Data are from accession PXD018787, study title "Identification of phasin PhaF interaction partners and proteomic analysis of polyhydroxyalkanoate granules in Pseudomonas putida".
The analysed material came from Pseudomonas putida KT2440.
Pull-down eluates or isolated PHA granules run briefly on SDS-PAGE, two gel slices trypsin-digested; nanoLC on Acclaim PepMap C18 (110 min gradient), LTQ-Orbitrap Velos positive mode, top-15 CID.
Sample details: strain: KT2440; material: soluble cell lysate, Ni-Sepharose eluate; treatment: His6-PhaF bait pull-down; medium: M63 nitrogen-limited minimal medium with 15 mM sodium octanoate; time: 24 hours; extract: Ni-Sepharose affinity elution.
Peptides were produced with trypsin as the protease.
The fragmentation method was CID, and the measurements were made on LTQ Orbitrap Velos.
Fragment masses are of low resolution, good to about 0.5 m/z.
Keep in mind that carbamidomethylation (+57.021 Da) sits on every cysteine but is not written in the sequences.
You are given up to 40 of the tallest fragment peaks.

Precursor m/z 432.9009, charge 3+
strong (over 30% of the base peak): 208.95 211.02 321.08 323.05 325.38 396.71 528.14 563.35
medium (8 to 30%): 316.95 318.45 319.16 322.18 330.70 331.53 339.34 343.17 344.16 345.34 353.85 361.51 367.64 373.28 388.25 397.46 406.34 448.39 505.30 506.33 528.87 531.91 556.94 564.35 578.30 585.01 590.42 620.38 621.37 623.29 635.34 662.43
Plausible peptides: no reliable match
Neutral mass: 1295.681 Da